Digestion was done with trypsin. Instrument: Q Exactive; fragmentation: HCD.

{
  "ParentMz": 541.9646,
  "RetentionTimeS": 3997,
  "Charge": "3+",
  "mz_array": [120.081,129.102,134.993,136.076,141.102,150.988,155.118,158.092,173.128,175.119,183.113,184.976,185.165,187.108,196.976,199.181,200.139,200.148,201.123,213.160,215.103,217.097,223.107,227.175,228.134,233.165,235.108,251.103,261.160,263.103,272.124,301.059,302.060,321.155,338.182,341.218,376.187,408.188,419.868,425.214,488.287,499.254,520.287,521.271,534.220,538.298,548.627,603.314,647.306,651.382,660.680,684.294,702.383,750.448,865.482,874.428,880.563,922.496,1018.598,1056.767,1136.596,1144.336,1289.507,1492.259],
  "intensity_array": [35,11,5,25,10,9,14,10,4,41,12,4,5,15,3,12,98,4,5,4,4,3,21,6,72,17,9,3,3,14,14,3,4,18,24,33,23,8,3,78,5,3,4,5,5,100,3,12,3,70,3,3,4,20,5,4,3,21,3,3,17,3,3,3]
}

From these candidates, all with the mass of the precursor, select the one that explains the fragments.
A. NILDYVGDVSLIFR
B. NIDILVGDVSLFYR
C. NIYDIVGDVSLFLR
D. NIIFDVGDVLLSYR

Final answer: D, NIIFDVGDVLLSYR. Matched b and y ions per candidate: 3 for A, 3 for B, 2 for C and 15 for D.

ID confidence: 99%
Peak annotations: 175.12: y(1), 338.18: y(2), 425.21: y(3), 538.30: y(4), 651.38: y(5), 750.45: y(6), 865.48: y(7), 922.50: y(8), 1136.60: y(10), 228.13: b(2), 341.22: b(3), 488.29: b(4), 603.31: b(5), 702.38: b(6), 874.43: b(8), 158.09: y(1)-NH3, 321.16: y(2)-NH3, 408.19: y(3)-NH3, 520.29: y(4)-H2O, 521.27: y(4)-NH3, 200.14: a(2), 173.13: internal LS-CO, 183.11: internal LS-H2O, 185.17: internal VL-CO, 187.11: internal DV-CO, 199.18: internal II-CO, 201.12: internal LS, 213.16: internal VL, 215.10: internal DV, 223.11: internal SY-CO, 227.18: internal II, 233.17: internal IF-CO, 235.11: internal FD-CO, 251.10: internal SY, 261.16: internal IF, 263.10: internal FD, 272.12: internal DVG, 376.19: internal IFD, 120.08: imm(F), 136.08: imm(Y)